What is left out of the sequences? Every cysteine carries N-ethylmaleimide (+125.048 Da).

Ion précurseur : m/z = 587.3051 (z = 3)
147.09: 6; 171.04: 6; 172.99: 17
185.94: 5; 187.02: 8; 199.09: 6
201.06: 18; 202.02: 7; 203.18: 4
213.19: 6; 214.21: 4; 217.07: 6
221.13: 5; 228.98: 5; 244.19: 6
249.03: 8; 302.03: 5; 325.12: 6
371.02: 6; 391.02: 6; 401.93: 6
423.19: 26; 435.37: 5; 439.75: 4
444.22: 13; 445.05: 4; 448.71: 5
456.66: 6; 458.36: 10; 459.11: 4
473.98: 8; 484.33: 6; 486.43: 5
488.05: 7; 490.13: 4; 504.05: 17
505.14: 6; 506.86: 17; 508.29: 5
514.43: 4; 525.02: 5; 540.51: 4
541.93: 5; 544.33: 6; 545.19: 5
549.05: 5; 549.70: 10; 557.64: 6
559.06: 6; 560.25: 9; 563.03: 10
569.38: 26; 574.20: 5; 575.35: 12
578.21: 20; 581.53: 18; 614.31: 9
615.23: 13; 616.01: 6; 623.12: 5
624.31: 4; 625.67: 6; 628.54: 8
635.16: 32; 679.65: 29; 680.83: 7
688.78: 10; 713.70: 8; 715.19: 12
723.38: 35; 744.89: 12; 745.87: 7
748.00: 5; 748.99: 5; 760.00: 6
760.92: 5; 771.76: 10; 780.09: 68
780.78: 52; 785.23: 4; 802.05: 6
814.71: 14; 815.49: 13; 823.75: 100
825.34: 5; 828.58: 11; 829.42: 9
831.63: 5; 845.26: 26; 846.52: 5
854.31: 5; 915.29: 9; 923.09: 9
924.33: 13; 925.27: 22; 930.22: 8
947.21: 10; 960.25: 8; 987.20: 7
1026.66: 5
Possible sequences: {"LSNSEDRIPLMISER": "very high, 99%"}
Modifications: none
Mass error: +0.0 ppm
Cleavages seen: 10 of 14
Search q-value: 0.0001
Precursor neutral mass: 1758.893 Da
Annotated peaks: 823.75 is y14²⁺, 780.09 is y13²⁺, 723.38 is y12²⁺, 635.16 is y5, 679.65 is y11²⁺, 845.26 is y7, 423.19 is y7²⁺, 581.53 is parent-H2O³⁺, 201.06 is b2, 504.05 is y4, 172.99 is a2, 506.86 is b9²⁺, 615.23 is y10²⁺, 563.03 is b10²⁺, 458.36 is b8²⁺, 915.29 is b8, 391.02 is y3, 505.14 is y4 13C

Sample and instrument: Protease: trypsin. Note that the data were acquired on Orbitrap Fusion Lumos with HCD fragmentation. The fragment scans are low resolution (about ±0.5 m/z).